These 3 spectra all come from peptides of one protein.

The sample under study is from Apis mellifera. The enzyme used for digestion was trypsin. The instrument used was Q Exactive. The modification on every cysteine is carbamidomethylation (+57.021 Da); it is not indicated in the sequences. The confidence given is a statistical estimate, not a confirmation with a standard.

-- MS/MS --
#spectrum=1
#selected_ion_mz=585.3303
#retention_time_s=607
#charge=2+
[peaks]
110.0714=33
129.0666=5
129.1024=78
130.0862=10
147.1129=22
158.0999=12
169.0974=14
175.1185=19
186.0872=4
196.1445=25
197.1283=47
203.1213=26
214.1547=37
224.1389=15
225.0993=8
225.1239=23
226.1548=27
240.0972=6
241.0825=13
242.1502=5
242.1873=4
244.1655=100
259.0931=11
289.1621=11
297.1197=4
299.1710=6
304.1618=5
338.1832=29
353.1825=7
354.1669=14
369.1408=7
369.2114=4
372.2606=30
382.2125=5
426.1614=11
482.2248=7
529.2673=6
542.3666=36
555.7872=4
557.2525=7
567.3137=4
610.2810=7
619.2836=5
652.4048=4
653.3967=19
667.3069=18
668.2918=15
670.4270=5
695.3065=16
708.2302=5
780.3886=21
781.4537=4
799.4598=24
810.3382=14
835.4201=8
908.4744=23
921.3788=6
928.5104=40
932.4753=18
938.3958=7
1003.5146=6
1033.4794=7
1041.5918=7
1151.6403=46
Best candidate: QLEEQGLKPK
Conf.: confident, 99%
Explained peaks: y1 = 147.1129, y2 = 244.1655, y3 = 372.2606, y5 = 542.3666, y6 = 670.4270, y7 = 799.4598, y8 = 928.5104, y9 = 1041.5918, b2 = 242.1502, y1-H2O = 129.1024, y1-NH3 = 130.0862, y2-H2O = 226.1548, y6-NH3 = 653.3967, y7-H2O = 781.4537, b2-H2O = 224.1389, b2-NH3 = 225.1239, b3-H2O = 353.1825, b3-NH3 = 354.1669, b4-H2O = 482.2248, b5-H2O = 610.2810, b6-H2O = 667.3069, b6-NH3 = 668.2918, b7-H2O = 780.3886, a2 = 214.1547, int. QG = 186.0872, int. EE-H2O = 241.0825, int. LK = 242.1873, int. EE = 259.0931, int. QGL = 299.1710

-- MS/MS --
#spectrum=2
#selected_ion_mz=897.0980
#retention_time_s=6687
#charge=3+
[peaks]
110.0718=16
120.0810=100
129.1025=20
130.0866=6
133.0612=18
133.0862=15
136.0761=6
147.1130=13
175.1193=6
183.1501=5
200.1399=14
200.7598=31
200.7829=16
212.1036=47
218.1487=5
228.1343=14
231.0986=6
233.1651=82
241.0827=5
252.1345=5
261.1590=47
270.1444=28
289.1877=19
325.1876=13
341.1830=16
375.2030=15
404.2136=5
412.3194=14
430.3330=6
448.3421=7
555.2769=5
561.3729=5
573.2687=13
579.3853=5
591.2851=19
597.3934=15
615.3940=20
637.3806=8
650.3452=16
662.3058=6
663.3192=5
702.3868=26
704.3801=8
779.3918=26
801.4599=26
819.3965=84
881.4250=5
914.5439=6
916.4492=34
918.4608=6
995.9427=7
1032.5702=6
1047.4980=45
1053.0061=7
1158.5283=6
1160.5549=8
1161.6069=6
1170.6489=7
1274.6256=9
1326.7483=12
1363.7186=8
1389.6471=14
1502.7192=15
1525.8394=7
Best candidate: FLNPNLTEEELDNIMHEFVDAAK
Conf.: confident, 99%
Explained peaks: y1 = 147.1130, y2 = 218.1487, y3 = 289.1877, y4 = 404.2136, y6 = 650.3452, y7 = 779.3918, y8 = 916.4492, y9 = 1047.4980, y10 = 1160.5549, y11 = 1274.6256, y12 = 1389.6471, y13 = 1502.7192, y17++ = 995.9427, b2 = 261.1590, b3 = 375.2030, y1-H2O = 129.1025, y1-NH3 = 130.0866, y2-H2O = 200.1399, a2 = 233.1651, int. NP = 212.1036, int. LN = 228.1343, int. TE = 231.0986, int. LNP = 325.1876, int. PNLTE = 555.2769, H immonium = 110.0718, F immonium = 120.0810

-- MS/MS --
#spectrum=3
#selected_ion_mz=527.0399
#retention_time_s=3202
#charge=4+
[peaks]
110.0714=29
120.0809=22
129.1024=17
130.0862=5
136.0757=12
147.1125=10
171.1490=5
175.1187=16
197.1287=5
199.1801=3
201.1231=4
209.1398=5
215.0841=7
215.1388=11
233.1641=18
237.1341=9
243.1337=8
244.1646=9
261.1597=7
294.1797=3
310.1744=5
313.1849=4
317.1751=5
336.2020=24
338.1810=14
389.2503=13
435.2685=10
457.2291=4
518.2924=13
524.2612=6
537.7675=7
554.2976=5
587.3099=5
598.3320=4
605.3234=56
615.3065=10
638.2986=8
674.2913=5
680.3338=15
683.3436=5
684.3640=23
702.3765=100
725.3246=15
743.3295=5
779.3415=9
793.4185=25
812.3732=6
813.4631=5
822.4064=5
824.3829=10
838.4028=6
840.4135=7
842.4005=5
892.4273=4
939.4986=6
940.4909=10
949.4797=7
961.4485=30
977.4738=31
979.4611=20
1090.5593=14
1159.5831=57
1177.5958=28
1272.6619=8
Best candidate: VVHVSSSSGHLSLIPSETLR
Conf.: confident, 99%
Explained peaks: y1 = 175.1187, y3 = 389.2503, y4 = 518.2924, y5 = 605.3234, y6 = 702.3765, b3 = 336.2020, b4 = 435.2685, b9 = 840.4135, b10 = 977.4738, b11 = 1090.5593, b12 = 1177.5958, y5-H2O = 587.3099, y6-H2O = 684.3640, b9-H2O = 822.4064, b12-H2O = 1159.5831, b13-H2O = 1272.6619, a2 = 171.1490, a10 = 949.4797, int. TL-H2O = 197.1287, int. LS = 201.1231, int. VH-CO = 209.1398, int. TL = 215.1388, int. VH = 237.1341, int. HLS = 338.1810, H immonium = 110.0714

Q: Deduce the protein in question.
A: carbonyl reductase (NADPH) (LOC551072, A0A7M7GWA9).

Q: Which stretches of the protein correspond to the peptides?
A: QLEEQGLKPK (46-55), VVHVSSSSGHLSLIPSETLR (132-151), FLNPNLTEEELDNIMHEFVDAAK (154-176).

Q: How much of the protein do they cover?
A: They account for 53 of the protein's 277 residues (19%).